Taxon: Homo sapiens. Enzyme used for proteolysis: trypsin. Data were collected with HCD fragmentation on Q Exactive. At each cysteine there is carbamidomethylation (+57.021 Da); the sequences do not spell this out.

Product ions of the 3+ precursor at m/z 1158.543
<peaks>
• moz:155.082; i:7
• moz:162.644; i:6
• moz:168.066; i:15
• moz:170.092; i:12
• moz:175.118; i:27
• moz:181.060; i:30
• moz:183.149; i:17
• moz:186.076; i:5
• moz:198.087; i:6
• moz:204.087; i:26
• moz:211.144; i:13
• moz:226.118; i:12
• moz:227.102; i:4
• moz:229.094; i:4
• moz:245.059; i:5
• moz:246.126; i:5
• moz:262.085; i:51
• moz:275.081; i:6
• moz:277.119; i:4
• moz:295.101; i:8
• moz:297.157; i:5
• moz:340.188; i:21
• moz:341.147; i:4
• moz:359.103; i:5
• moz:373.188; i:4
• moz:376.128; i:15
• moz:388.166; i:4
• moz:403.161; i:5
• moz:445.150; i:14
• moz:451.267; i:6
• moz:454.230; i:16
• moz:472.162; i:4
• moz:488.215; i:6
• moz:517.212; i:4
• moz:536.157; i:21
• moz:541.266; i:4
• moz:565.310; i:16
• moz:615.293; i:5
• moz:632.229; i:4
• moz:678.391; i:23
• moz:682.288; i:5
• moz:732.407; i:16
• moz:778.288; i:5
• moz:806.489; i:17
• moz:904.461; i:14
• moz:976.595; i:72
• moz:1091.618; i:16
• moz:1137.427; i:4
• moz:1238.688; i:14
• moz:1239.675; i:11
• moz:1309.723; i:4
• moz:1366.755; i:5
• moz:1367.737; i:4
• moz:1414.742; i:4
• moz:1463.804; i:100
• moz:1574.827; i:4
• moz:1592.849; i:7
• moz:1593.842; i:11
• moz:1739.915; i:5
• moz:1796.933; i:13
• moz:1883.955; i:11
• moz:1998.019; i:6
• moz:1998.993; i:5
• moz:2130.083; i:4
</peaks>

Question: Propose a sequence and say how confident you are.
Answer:
  NM[Oxidation]NCIEMGGNPLENSGFEPGAFDGLKLNYLR (secure, 99%)

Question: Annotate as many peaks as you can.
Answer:
mz,ion
155.082,int. PG
175.118,y1
183.149,int. PL-28
198.087,b2-64
211.144,int. PL
226.118,int. PGA
227.102,int. EP
229.094,int. GGN
245.059,b2-17
262.085,b2
275.081,int. NC
277.119,int. FE
340.188,int. PLE
359.103,b3-17
373.188,int. PGAF
376.128,b3
388.166,int. NCI
451.267,y3
454.230,int. NPLE
472.162,b4-64
488.215,int. PGAFD
517.212,int. NCIE
536.157,b4
541.266,int. PLENS
565.310,y4
632.229,b5-17
678.391,y5
732.407,y13^2+
778.288,b6
806.489,y6
976.595,y8
1091.618,y9
1137.427,b10
1238.688,y10
1309.723,y11
1366.755,y12
1463.804,y13
1574.827,y14-18
1592.849,y14
1593.842,y14 isotope
1739.915,y15
1796.933,y16
1883.955,y17
1998.019,y18

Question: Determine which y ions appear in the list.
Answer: y1, y3, y4, y5, y6, y8, y9, y10, y11, y12, y13, y14, y15, y16, y17 and y18.